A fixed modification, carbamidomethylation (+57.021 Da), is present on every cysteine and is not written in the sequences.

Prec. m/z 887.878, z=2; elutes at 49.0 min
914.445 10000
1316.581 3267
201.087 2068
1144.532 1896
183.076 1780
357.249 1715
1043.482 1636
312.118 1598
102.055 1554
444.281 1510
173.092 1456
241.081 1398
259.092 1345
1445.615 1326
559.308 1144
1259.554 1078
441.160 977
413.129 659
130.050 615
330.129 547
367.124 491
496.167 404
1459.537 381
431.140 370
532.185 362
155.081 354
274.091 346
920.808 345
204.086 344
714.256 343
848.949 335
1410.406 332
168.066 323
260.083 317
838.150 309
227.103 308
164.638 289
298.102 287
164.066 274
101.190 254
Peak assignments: 357.249 = y3 +PLK; 444.281 = y4 +S; 559.308 = y5 +D; 914.445 = y8 +PEE; 1043.482 = y9 +E; 1144.532 = y10 +T; 1259.554 = y11 +D; 1316.581 = y12 +G; 1445.615 = y13 +E; 201.087 = b2 +EA; 330.129 = b3 +E; 183.076 = b2-H2O; 312.118 = b3-H2O; 441.160 = b4-H2O; 714.256 = b7-H2O; 102.055 = a1; 173.092 = a2; 227.103 = internal EP; 241.081 = internal EE-H2O; 259.092 = internal EE; 431.140 = internal EEGD
Interpretation: EAEEGDTEPEEDSPLK
Confidence: 99%
Modified residues: none; Cleavages seen: 10 of 15; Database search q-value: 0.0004; Species: Equus caballus; Neutral mass: 1773.741 Da

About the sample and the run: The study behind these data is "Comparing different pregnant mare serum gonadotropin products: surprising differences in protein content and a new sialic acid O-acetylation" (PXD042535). The sample material stems from Equus caballus. The sample: material: pregnant mare serum gonadotropin product; product: company D. Cleavage enzyme: trypsin. These spectra were measured on Q Exactive.